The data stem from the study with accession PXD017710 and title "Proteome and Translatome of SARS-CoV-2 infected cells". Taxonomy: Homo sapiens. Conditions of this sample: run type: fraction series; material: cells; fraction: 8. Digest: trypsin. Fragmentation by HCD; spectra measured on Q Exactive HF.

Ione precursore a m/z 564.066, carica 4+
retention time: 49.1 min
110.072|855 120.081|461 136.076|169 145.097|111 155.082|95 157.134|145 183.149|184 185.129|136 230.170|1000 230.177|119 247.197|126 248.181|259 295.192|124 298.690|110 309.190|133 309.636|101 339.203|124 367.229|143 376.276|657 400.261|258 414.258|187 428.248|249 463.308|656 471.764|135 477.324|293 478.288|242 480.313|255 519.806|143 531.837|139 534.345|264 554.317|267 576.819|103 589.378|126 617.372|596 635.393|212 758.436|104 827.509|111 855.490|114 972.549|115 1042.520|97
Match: (tmt)-HLHPIQTSFQEATASK(tmt)
Match confidence: firm
PTMs: a TMT 6/10/11-plex tag on the N-terminus and a TMT 6/10/11-plex tag on K16
Monoisotopic mass: 2252.2319 Da
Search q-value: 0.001
Protein match: Nuclear pore membrane glycoprotein 210 (NUP210, Q8TEM1)
Position in protein: 1561-1576
Neutral mass: 2252.235 Da
Residues the ladder does not order: P4-I5, T7-A12
Annotation: 110.07: imm H, 120.08: imm F, 230.17: cleaved tag, 309.19: b3++, 339.20: internal-PIQ, 367.23: b1, 376.28: y1, 414.26: b5++, 463.31: y2, 478.29: b6++, 480.31: b2, 519.81: b7-H2O++, 534.35: y3, 589.38: a3, 617.37: b3, 635.39: y4, 827.51: b5